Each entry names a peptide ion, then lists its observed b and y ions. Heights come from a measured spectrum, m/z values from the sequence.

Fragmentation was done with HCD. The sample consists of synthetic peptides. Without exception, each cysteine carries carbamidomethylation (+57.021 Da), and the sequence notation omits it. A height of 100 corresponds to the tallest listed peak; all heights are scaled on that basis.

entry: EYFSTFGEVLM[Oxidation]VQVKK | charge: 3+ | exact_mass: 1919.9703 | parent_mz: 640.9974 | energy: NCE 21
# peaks
1) 147.113 | 1 y1
2) 293.113 | 9 b2
3) 440.182 | 1 b3
4) 573.831 | 18 y10^2
5) 647.365 | 38 y11^2
6) 697.889 | 48 y12^2
7) 741.405 | 100 y13^2
8) 814.939 | 67 y14^2
9) 861.523 | 1 y7
10) 896.471 | 2 y15^2

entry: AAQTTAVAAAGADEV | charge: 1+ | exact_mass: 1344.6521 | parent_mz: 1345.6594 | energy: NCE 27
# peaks
1) 271.140 | 10 b3
2) 372.188 | 12 b4
3) 473.235 | 10 b5
4) 544.273 | 60 b6
5) 561.251 | 16 y6
6) 632.289 | 16 y7
7) 643.341 | 75 b7
8) 703.326 | 33 y8
9) 714.378 | 100 b8
10) 785.415 | 90 b9
11) 802.394 | 14 y9
12) 856.452 | 56 b10
13) 913.474 | 23 b11
14) 984.511 | 14 b12

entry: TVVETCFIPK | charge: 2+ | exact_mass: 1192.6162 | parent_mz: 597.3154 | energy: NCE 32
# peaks
1) 147.113 | 6 y1
2) 201.123 | 100 b2
3) 244.166 | 62 y2
4) 300.192 | 7 b3
5) 357.250 | 12 y3
6) 429.234 | 2 b4
7) 504.318 | 6 y4
8) 546.792 | 1 y9^2
9) 664.349 | 9 y5
10) 765.396 | 39 y6
11) 894.439 | 46 y7
12) 993.507 | 89 y8

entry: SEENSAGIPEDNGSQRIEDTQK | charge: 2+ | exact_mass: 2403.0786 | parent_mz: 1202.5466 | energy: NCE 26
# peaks
1) 275.171 | 4 y2
2) 376.219 | 20 y3
3) 491.246 | 9 y4
4) 620.289 | 5 y5
5) 675.258 | 8 b7
6) 760.353 | 8 y13^2
7) 788.342 | 24 b8
8) 808.879 | 18 y14^2
9) 865.421 | 3 y15^2
10) 893.932 | 12 y16^2
11) 929.451 | 7 y17^2
12) 972.966 | 11 y18^2
13) 1029.988 | 16 y19^2
14) 1094.509 | 15 y20^2
15) 1129.464 | 14 b11
16) 1129.494 | 14 b21^2
17) 1161.586 | 5 y10
18) 1275.629 | 27 y11
19) 1390.656 | 5 y12
20) 1616.751 | 100 y14
21) 1786.857 | 5 y16
22) 1857.894 | 4 y17
23) 1913.847 | 4 b18